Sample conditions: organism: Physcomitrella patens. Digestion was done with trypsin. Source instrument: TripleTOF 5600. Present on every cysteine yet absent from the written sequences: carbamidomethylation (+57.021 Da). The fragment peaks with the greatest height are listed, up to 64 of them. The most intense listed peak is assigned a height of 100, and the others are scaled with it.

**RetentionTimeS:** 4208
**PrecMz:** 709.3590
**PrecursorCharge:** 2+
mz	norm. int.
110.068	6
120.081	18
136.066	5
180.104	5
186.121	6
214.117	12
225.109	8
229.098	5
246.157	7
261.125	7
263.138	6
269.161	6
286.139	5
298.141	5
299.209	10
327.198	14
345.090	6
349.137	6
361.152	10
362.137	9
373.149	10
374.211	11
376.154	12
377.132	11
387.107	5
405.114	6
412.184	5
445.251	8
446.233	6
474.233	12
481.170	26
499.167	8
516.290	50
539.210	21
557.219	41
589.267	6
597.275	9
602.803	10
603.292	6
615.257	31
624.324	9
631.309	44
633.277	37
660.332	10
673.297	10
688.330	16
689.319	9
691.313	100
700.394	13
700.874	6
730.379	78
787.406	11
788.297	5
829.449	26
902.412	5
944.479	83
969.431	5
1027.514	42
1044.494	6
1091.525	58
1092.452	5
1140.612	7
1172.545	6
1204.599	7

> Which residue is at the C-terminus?
Arginine, written R.

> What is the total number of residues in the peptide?
The peptide has 14 residues.

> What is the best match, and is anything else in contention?
GGVIM[Oxidation]DVVDAAQAR
Conf.: 0.99

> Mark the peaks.
186.121 a3; 214.117 b3; 246.157 y2; 261.125 internal-IM[Oxidation]; 286.139 internal-VDA; 299.209 a4; 327.198 b4; 362.137 internal-M[Oxidation]DV; 374.211 y3; 376.154 internal-IM[Oxidation]D; 445.251 y4; 474.233 b5; 516.290 y5; 589.267 b6; 602.803 y11²⁺; 631.309 y6; 660.332 a7; 688.330 b7; 730.379 y7; 787.406 b8; 829.449 y8; 902.412 b9; 944.479 y9; 1027.514 y10-CH4SO; 1044.494 b11; 1091.525 y10; 1172.545 b12; 1204.599 y11

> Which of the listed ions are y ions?
y2, y3, y4, y5, y6, y7, y8, y9, y10 and y11.

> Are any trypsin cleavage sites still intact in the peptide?
Missed cleavages: none.

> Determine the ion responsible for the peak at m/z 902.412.
At m/z 902.412: b9, corresponding to the first 9 residues (GGVIMDVVD), charge 1+.

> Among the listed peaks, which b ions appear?
b3, b4, b5, b6, b7, b8, b9, b11 and b12.